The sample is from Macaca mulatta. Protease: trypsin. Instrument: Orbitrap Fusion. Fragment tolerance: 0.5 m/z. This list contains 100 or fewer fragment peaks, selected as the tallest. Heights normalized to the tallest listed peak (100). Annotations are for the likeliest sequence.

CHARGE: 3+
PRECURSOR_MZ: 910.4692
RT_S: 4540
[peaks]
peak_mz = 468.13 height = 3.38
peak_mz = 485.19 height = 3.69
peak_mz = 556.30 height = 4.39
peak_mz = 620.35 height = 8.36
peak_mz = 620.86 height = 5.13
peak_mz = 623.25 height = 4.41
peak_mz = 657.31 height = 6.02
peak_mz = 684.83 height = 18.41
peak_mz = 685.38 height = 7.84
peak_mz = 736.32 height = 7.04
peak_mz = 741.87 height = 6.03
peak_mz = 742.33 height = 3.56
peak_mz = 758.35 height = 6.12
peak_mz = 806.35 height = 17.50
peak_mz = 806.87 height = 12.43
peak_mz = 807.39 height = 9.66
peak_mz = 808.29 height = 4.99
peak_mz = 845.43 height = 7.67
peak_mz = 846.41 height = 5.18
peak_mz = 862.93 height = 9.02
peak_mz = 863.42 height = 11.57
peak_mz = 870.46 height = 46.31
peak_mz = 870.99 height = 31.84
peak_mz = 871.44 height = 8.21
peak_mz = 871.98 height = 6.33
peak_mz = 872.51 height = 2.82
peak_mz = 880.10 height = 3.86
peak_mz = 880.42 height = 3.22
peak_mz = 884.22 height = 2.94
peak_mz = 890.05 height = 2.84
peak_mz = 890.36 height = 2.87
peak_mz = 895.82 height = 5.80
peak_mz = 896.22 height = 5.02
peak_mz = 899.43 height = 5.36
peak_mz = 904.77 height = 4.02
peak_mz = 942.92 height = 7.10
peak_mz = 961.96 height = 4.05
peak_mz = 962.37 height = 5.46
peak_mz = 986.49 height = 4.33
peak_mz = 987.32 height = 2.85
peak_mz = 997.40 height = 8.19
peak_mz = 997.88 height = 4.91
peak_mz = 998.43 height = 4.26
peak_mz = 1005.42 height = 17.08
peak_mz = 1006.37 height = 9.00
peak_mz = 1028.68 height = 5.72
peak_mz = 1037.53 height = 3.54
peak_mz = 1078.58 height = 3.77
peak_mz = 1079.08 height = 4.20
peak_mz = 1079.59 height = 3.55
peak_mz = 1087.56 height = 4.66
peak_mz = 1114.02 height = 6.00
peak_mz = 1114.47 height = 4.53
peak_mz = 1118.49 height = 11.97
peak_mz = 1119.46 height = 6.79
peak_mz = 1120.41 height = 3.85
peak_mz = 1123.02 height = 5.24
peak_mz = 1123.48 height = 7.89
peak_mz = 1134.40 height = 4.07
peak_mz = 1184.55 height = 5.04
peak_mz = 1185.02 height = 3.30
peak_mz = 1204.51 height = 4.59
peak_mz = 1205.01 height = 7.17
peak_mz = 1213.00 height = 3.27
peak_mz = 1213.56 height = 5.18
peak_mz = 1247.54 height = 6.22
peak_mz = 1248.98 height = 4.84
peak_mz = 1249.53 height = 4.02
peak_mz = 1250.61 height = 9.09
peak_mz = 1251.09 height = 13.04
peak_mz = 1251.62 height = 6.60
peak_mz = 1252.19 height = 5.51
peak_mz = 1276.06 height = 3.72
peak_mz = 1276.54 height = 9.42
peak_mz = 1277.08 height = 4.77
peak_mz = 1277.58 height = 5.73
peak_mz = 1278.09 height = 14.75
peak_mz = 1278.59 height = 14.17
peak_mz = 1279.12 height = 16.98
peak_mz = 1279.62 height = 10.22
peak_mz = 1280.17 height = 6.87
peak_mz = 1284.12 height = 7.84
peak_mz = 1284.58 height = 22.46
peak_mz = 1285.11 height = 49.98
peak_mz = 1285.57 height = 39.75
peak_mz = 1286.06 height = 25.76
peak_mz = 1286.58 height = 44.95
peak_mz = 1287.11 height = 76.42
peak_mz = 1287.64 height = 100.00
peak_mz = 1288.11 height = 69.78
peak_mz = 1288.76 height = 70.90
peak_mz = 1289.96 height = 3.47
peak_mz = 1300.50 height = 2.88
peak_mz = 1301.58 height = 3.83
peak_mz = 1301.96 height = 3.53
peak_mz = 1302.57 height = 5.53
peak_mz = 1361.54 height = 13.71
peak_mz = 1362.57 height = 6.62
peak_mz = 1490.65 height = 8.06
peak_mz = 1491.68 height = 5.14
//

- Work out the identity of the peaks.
  485.19 -> y3 | 556.30 -> y4 | 657.31 -> y5 | 758.35 -> y6 | 845.43 -> y7 | 1005.42 -> y8 | 1118.49 -> y9 | 1247.54 -> y10 | 1361.54 -> y11 | 1490.65 -> y12 | 961.96 -> y13++ | 997.40 -> y14++ | 1184.55 -> y17++ | 623.25 -> b3 | 736.32 -> b4 | 620.35 -> b6++ | 684.83 -> b7++ | 806.35 -> b9++ | 863.42 -> b10++ | 986.49 -> b12++ | 1087.56 -> b14++ | 1278.09 -> b17++ | 846.41 -> y7 13C | 1006.37 -> y8 13C | 1119.46 -> y9 13C | 1362.57 -> y11 13C | 1491.68 -> y12 13C

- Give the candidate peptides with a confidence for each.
  (tmtpro)-GTC(cam)IAK(tmtpro)ENELC(cam)STTAYFR
Estimated confidence: 99%